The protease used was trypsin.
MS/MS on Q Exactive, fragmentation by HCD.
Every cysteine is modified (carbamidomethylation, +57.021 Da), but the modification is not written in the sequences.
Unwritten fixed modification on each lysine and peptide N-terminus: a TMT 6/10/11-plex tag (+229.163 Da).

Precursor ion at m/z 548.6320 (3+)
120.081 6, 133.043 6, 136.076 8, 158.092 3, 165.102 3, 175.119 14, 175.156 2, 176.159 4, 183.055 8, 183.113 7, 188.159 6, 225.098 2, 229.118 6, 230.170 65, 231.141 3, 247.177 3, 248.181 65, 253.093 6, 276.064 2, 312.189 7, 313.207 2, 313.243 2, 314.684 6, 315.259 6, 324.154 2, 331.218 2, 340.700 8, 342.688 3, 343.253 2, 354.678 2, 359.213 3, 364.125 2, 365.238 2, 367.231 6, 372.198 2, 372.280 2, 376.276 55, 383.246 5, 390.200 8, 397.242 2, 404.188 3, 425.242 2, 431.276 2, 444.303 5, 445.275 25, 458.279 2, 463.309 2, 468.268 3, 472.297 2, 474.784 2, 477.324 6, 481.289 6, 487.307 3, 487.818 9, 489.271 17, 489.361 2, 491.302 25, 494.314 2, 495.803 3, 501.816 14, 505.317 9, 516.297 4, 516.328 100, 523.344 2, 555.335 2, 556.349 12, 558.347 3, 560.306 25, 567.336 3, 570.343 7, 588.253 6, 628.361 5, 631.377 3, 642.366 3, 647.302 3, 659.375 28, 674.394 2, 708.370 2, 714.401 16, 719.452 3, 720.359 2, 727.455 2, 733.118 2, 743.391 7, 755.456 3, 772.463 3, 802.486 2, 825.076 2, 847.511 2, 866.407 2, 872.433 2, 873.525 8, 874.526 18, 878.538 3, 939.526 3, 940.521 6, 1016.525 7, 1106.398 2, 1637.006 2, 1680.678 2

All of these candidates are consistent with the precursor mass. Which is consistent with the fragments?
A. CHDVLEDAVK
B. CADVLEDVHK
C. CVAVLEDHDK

C, peptide CVAVLEDHDK.

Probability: 0.99
Assignments: {"y1 +K": 376.28, "y2 +D": 491.30, "y3 +H": 628.36, "y3^2": 314.68, "y4 +D": 743.39, "y4^2": 372.20, "y5 +E": 872.43, "b1 +C": 390.20, "b2 +V": 489.27, "b3 +A": 560.31, "b4 +V": 659.38, "b5 +L": 772.46, "b7 +ED": 1016.53, "a4": 631.38, "imm C(cam)": 133.04, "whole tag": 230.17}